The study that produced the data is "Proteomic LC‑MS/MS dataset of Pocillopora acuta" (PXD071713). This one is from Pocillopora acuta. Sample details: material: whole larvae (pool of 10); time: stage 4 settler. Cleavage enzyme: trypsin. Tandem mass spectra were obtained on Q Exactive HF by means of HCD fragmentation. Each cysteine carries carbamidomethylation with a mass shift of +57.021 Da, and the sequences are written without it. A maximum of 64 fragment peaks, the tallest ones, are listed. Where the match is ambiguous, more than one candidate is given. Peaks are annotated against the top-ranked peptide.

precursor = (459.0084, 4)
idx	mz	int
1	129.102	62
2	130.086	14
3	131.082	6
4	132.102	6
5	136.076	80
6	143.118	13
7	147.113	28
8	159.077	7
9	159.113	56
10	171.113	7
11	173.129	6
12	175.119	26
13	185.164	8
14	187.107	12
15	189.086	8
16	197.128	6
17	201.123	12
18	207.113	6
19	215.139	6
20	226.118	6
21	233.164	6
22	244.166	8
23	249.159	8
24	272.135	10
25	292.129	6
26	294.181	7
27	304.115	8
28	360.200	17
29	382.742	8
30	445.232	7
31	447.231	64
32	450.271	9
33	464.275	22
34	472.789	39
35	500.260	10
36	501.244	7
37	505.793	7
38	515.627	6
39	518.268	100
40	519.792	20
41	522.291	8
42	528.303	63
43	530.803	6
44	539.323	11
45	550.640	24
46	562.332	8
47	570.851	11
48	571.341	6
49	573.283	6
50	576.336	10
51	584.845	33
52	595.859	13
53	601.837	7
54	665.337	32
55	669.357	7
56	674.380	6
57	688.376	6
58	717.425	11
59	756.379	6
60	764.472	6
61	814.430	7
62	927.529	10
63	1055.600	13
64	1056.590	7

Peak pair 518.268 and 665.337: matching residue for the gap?
Subtraction gives 147.069, which matches the residue mass of phenylalanine (F) (147.068).

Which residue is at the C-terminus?
The residue is arginine (R).

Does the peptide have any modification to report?
No, nothing to report.

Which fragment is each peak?
* 175.12 = y1 +R
* 360.20 = y3 +AN
* 447.23 = y4 +S
* 518.27 = y5 +A
* 665.34 = y6 +F
* 764.47 = b7
* 382.74 = b7++
* 464.28 = b8++ +Y
* 1055.60 = b9 +Q
* 528.30 = b9++
* 584.85 = b10++ +L
* 515.63 = b14+++
* 272.14 = y2-NH3
* 500.26 = y5-H2O
* 501.24 = y5-NH3
* 445.23 = y8-NH3++
* 519.79 = b9-NH3++
* 576.34 = b10-NH3++
* 131.08 = internal AS-CO
* 159.08 = internal AS
* 292.13 = internal YQ
* 136.08 = Imm-Y

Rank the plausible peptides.
IKRPPTAYQLFASANR (confident)

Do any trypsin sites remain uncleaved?
It contains 1, located after K2.

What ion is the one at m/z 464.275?
The m/z 464.275 peak is b8++, meaning the first 8 residues (IKRPPTAY), charge 2+.

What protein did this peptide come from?
HMG box domain-containing protein (pdam_00013114, A0A3M6TWC6, Pocillopora damicornis), residues 56 to 71 (other genes whose proteins hold it: 1).